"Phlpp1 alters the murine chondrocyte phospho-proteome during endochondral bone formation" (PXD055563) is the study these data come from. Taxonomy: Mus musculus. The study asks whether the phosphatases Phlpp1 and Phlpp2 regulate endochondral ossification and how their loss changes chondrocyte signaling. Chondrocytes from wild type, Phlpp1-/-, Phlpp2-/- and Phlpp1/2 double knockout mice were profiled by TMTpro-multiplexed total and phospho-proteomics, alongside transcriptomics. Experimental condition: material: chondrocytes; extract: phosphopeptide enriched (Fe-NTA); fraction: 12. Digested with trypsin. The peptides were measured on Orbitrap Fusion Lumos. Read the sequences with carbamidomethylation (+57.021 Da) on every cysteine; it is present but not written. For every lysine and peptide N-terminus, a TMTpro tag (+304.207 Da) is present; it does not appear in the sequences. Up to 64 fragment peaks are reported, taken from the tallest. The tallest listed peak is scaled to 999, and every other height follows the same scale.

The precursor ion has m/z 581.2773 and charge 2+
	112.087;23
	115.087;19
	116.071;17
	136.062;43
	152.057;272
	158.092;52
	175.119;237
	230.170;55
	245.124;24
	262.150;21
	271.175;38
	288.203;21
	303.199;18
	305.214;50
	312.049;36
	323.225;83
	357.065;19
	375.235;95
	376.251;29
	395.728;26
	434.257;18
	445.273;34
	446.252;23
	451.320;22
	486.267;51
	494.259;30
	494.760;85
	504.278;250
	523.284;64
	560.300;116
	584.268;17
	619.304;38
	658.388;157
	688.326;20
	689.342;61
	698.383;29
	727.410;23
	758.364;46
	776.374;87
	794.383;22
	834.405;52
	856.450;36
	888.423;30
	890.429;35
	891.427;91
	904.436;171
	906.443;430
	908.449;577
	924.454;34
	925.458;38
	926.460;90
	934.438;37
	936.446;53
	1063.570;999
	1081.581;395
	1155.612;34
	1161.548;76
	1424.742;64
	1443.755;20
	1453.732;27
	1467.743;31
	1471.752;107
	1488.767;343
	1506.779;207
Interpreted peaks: 175.119 y1, 288.203 y2, 375.235 y3, 504.278 y4, 619.304 y5, 376.251 b1, 158.092 y1-NH3, 271.175 y2-NH3, 486.267 y4-H2O, 688.326 y6-H3PO4, 445.273 b2-H3PO4, 560.300 b3-H3PO4, 689.342 b4-H3PO4, 776.374 b5-H3PO4, 1161.548 parent, 112.087 R-NH3 immonium, 305.214 whole tag
Potential peptides:
* AS[Phospho]DESLR [0.99]
Matched intensity: 20% | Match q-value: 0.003 | Neutral mass: 1160.540 Da | Order not shown by the fragments: none